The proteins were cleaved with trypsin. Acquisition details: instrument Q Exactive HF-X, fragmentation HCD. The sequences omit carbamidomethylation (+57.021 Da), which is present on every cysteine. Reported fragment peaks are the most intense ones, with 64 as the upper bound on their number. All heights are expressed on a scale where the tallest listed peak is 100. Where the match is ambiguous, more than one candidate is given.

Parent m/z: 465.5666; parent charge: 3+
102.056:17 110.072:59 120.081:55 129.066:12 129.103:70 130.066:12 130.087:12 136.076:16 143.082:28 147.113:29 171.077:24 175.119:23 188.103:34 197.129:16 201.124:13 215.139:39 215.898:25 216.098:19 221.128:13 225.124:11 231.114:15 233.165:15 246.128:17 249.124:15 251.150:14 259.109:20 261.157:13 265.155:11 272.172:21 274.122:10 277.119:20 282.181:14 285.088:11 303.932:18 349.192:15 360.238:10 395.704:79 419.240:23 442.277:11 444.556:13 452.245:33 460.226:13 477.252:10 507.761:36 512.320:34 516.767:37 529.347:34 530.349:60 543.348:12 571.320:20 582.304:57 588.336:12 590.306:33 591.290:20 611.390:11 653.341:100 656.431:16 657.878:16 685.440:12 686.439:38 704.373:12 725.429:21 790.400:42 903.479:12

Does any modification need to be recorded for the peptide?
None to report.

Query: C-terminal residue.
Arginine, i.e. R.

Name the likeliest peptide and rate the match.
* NTFEIHAYFPR	0.99

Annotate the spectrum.
653.341: y5; 395.704: y6^2; 110.072: Imm-H; 582.304: y4; 120.081: Imm-F; 790.400: y6; 516.767: y8^2; 507.761: y8-18^2; 188.103: a2; 590.306: y9^2; 452.245: y7^2; 419.240: y3; 175.119: y1; 272.172: y2; 277.119: int FE; 259.109: int FE-18; 216.098: b2; 102.056: Imm-E; 136.076: Imm-Y; 249.124: int TF; 231.114: int TF-18; 251.150: int IH; 221.128: int TF-28; 903.479: y7